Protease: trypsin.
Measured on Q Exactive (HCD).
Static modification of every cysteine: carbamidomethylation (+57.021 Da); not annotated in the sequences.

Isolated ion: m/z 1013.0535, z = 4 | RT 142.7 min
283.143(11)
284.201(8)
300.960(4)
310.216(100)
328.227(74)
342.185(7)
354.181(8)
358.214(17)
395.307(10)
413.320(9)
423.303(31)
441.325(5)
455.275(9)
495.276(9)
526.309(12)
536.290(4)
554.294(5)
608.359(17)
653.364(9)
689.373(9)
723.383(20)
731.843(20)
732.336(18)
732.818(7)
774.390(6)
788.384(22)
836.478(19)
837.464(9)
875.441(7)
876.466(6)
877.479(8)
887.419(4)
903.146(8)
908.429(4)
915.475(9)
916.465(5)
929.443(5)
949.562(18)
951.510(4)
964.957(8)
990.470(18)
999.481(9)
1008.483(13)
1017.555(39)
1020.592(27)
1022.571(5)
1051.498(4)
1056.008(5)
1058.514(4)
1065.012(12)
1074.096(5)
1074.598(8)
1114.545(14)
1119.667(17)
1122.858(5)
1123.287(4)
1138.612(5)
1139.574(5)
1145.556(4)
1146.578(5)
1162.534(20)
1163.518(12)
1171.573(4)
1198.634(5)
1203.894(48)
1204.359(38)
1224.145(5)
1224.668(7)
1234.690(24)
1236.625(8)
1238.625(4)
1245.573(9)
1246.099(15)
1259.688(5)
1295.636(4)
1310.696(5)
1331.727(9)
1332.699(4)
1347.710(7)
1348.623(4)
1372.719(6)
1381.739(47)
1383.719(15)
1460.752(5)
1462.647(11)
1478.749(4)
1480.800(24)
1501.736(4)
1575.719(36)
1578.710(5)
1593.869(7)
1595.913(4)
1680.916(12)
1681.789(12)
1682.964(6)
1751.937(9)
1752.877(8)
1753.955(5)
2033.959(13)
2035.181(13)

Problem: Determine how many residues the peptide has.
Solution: Residue count: 38.

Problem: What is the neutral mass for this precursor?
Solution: That works out to 4048.185 Da: (m/z − 1.00728) × 4.

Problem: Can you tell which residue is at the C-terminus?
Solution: Lysine, i.e. K.

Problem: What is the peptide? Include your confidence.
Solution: IITIPPFLAYGEDGDGKDIPGQASLVFDVALLDLHNPK
Reliability: 0.99

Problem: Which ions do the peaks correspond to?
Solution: 283.14 is PGQ internal, 284.20 is VAL internal, 310.22 is b3-H2O, 328.23 is b3, 342.19 is PPF internal, 354.18 is PGQA internal, 358.21 is y3, 423.30 is b4-H2O, 495.28 is y4, 526.31 is PPFLA internal, 554.29 is PGQASL internal, 608.36 is y5, 689.37 is PPFLAY internal, 723.38 is y6, 836.48 is y7, 949.56 is y8, 1017.56 is y19++, 1020.59 is y9, 1074.10 is y20++, 1074.60 is y20++ isotope, 1119.67 is y10, 1224.15 is y23++, 1234.69 is y11, 1381.74 is y12, 1460.75 is y28++, 1480.80 is y13, 1593.87 is y14, 1680.92 is y15, 1751.94 is y16

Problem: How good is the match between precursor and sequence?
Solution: By calculation the m/z is 1013.0372, which means an error of +16.1 ppm.

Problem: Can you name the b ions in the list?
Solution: b3.

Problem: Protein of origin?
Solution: Peptidyl-prolyl cis-trans isomerase FKBP9 (FKBP9, O95302), residues 220 to 257.

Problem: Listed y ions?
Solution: y3, y4, y5, y6, y7, y8, y9, y10, y11, y12, y13, y14, y15, y16, y19, y20, y23 and y28.